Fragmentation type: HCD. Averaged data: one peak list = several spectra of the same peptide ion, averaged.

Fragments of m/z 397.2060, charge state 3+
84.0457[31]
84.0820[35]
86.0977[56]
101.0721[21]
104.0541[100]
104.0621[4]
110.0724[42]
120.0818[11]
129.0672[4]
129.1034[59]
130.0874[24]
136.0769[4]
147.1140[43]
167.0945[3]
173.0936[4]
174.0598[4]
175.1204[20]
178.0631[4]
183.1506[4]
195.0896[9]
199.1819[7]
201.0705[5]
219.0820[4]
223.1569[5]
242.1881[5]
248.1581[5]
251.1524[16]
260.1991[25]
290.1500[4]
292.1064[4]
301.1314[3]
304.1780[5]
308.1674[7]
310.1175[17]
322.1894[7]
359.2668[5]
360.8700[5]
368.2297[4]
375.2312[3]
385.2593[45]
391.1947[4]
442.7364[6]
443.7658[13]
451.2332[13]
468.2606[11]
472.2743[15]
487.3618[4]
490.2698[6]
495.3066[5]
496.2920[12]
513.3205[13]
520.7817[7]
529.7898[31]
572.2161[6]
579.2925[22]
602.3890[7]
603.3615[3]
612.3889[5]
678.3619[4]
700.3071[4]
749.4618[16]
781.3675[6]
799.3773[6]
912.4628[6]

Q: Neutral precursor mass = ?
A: 1188.596 Da, which is the difference m/z − 1.00728 multiplied by 3.

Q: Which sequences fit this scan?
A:
#1 MDGHFDKVLK: firm, 99%

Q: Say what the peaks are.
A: 84.0820 = immonium K-NH3, 86.0977 = immonium L/I, 104.0541 = immonium M, 110.0724 = immonium H, 120.0818 = immonium F, 129.1034 = y1-H2O, 130.0874 = y1-NH3, 147.1140 = y1, 167.0945 = GH-CO internal, 195.0896 = GH internal, 219.0820 = a2, 242.1881 = y2-H2O, 260.1991 = y2, 310.1175 = DGH internal, 359.2668 = y3, 375.2312 = y6 2+, 391.1947 = FDK internal, 443.7658 = y7 2+, 472.2743 = y8 2+, 487.3618 = y4, 490.2698 = FDKV internal, 520.7817 = y9-H2O 2+, 529.7898 = y9 2+, 602.3890 = y5, 749.4618 = y6

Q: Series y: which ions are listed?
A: y1, y2, y3, y4, y5, y6, y7, y8 and y9.

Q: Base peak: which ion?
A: mz=104.0541; ion=immonium M; description=the immonium ion of methionine

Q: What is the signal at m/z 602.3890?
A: The ion at m/z 602.3890 is y5, corresponding to the last 5 residues (DKVLK), charge 1+.

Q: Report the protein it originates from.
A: DNA-binding transcriptional dual regulator OxyR (oxyR, P0ACQ4), residues 293 to 302.